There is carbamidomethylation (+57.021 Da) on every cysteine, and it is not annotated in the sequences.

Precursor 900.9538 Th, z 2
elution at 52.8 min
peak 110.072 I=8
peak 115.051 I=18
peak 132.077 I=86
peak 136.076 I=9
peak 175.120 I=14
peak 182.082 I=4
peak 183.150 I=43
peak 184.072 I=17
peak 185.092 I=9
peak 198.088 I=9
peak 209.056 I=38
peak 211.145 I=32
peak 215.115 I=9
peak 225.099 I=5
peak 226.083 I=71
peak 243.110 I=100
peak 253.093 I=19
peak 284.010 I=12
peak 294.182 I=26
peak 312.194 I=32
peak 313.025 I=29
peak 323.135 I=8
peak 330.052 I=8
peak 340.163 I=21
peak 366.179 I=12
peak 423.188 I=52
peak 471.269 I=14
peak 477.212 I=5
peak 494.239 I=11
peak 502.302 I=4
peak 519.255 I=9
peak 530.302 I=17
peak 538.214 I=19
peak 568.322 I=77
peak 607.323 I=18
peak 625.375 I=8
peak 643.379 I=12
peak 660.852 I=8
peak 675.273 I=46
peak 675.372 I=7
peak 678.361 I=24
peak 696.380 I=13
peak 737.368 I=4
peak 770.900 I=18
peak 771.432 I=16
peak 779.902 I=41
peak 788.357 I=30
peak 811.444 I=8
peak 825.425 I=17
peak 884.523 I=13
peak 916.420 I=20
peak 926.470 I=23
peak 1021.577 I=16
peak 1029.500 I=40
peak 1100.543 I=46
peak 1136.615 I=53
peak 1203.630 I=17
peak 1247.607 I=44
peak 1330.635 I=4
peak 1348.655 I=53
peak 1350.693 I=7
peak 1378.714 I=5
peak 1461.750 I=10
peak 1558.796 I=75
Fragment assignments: 182.082 y1 +Y, 423.188 y4 +PSG, 538.214 y5 +D, 675.273 y6 +H, 788.357 y7 +L, 916.420 y8 +Q, 1029.500 y9 +L, 1100.543 y10 +A, 1247.607 y11 +F, 1348.655 y12 +T, 1461.750 y13 +L, 1558.796 y14 +P, 779.902 y14++, 243.110 b2 +NQ, 340.163 b3 +P, 1378.714 b12, 1330.635 y12-H2O, 770.900 y14-H2O++, 225.099 b2-H2O, 226.083 b2-NH3, 323.135 b3-NH3, 215.115 a2, 183.150 internal PL-CO, 185.092 internal PS, 211.145 internal PL, 253.093 internal HD, 294.182 internal PLT-H2O, 312.194 internal PLT, 366.179 internal LHD, 494.239 internal QLHD, 530.302 internal PLTFA, 643.379 internal PLTFAL, 110.072 H immonium, 136.076 Y immonium
Peptide call: NQPLTFALQLHDPSGY (confidence 0.99)
Calculated monoisotopic mass: 1799.8842 Da
Share of listed intensity explained: 62%
Bonds covered: 12 of 15
Precursor neutral mass: 1799.893 Da
Residues the ladder does not order: N1-Q2, P13-G15

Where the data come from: The sample was sourced from Homo sapiens. The technique used to fragment the peptides was HCD.